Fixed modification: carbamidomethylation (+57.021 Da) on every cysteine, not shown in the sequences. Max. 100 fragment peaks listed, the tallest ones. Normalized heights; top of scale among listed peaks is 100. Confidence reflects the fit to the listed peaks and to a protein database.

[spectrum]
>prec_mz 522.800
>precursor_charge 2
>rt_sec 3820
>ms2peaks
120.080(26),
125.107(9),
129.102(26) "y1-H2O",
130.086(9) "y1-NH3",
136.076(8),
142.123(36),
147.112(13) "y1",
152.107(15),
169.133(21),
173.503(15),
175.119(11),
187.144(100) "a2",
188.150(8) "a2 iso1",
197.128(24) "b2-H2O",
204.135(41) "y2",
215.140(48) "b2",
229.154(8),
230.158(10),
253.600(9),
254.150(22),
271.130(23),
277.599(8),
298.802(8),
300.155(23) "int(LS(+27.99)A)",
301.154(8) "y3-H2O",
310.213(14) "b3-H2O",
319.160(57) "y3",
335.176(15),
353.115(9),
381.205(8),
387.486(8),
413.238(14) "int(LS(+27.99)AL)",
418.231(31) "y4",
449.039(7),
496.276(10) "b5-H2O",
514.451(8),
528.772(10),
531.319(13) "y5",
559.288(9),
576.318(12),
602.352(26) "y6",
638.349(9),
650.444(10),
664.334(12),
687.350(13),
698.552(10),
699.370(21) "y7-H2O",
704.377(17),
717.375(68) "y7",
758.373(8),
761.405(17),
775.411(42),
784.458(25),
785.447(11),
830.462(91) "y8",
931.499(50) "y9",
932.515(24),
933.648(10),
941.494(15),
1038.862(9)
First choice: LTLS(+27.99)ALVDGK (confidence 0.90)
Calculated monoisotopic mass: 1043.5863 Da | Backbone bonds with an ion: 9 of 9 | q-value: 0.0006 | Protein: Non-selective voltage-gated ion channel VDAC2 (Vdac2, Q60930) | Protein's organism: Mus musculus | Order taken from the database: none

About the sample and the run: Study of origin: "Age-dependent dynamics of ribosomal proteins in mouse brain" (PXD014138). Origin (species): Mus musculus. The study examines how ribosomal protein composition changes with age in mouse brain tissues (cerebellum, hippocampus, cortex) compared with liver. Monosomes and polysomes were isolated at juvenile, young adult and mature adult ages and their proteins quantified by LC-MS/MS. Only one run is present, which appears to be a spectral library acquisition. Conditions of this sample: strain: CD-1 IGS. Enzyme: trypsin. Instrument | Orbitrap Fusion.